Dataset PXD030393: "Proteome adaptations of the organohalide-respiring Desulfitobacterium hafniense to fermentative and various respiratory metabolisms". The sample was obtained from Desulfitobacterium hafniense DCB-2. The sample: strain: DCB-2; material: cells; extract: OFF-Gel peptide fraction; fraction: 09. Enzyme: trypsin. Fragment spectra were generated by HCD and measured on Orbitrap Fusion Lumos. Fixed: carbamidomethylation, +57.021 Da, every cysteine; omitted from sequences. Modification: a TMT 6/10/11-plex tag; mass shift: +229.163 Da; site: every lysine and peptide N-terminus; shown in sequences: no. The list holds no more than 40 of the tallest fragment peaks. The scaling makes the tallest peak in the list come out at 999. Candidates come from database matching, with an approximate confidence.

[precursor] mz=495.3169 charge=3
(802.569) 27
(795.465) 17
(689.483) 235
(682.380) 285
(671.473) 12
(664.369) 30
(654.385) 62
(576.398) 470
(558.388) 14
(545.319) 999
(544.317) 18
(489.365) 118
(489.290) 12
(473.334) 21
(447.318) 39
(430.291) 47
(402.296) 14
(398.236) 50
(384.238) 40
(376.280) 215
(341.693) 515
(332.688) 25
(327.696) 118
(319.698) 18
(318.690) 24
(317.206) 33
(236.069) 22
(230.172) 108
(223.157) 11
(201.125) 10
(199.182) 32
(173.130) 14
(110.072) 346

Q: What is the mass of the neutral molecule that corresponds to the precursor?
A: Neutral mass: 1482.929 Da; formula: (m/z − 1.00728) × 3.

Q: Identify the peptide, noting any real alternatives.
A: SLDHLISLK - high

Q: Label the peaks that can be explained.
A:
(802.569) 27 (y5)
(795.465) 17 (b5)
(689.483) 235 (y4)
(682.380) 285 (b4)
(671.473) 12 (y4-H2O)
(664.369) 30 (b4-H2O)
(654.385) 62 (a4)
(576.398) 470 (y3)
(558.388) 14 (y3-H2O)
(545.319) 999 (b3)
(544.317) 18 (unassigned)
(489.365) 118 (y2)
(489.290) 12 (b7-H2O(2+))
(473.334) 21 (unassigned)
(447.318) 39 (unassigned)
(430.291) 47 (b2)
(402.296) 14 (a2)
(398.236) 50 (b5(2+))
(384.238) 40 (unassigned)
(376.280) 215 (y1)
(341.693) 515 (b4(2+))
(332.688) 25 (b4-H2O(2+))
(327.696) 118 (unassigned)
(319.698) 18 (unassigned)
(318.690) 24 (unassigned)
(317.206) 33 (b1)
(236.069) 22 (unassigned)
(230.172) 108 (intact tag)
(223.157) 11 (unassigned)
(201.125) 10 (int. IS)
(199.182) 32 (unassigned)
(173.130) 14 (int. IS-CO)
(110.072) 346 (immonium H)